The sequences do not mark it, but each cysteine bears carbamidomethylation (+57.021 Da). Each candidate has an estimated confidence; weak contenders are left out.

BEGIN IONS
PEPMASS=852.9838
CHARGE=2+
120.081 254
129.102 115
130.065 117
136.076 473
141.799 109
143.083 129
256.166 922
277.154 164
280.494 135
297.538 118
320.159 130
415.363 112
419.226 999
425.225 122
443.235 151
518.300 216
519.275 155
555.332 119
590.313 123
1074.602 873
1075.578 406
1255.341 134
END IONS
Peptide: [Carbamyl]-VIYVLPMLTIKEDK
Probability correct: 35%
Alternative assignments: none found
Precursor neutral mass: 1703.953 Da
Peak annotations:
| m/z | ion |
|---|---|
| 519.275 | y4 |
| 1074.602 | y9 |
| 143.083 | b1 |
| 256.166 | b2 |
| 419.226 | b3 |
| 518.300 | b4 |
| 129.102 | y1-H2O |
| 277.154 | int. IY |
| 443.235 | int. PMLT |
| 136.076 | immonium Y |

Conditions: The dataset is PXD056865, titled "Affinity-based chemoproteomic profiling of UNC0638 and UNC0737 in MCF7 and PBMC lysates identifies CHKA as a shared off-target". The sample originates from Homo sapiens. Sample details: strain: MCF7; material: whole cell lysate; extract: affinity pull-down on immobilised UNC0965 (biotinylated UNC0638). Peptides were produced with trypsin as the protease. Recorded on Q Exactive. Multiply charged fragments may be listed at their singly charged m/z, since the data were charge-deconvoluted.